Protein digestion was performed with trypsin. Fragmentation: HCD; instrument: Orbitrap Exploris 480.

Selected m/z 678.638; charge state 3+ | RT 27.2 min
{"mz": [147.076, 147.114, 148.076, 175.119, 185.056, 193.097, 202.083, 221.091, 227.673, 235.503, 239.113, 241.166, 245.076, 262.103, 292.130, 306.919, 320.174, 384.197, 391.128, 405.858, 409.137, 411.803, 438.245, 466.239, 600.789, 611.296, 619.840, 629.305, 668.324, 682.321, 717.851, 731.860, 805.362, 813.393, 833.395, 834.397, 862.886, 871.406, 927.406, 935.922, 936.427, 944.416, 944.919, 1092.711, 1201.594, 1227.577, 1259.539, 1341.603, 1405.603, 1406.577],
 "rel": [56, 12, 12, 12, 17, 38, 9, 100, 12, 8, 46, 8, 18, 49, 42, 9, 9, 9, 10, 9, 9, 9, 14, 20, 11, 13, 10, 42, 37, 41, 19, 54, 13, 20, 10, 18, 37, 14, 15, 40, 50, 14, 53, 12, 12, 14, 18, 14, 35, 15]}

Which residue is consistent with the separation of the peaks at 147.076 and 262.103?
Between the peaks lies a gap of 115.027, matching aspartate (D), for which the residue mass is 115.027.

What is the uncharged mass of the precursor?
2032.892 Da, calculated as (m/z − 1.00728) × 3.

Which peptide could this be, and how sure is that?
- YGAVTHPGAAAETHVYM[Oxidation]DQ [0.99]

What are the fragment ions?
y1+ = 147.08; a2+ = 193.10; b2+ = 221.09; internal TH = 239.11; y2-NH3+ = 245.08; y2+ = 262.10; b3+ = 292.13; y3-H2O+ = 391.13; y3+ = 409.14; b6-H2O+ = 611.30; b6+ = 629.31; b14++ = 682.32; b15++ = 731.86; b16++ = 813.39; y16-H2O++ = 862.89; y18-NH3++ = 927.41; y18++ = 935.92; y18++ isotope = 936.43; b18++ = 944.42; y13-CH4SO+ = 1341.60; y13+ = 1405.60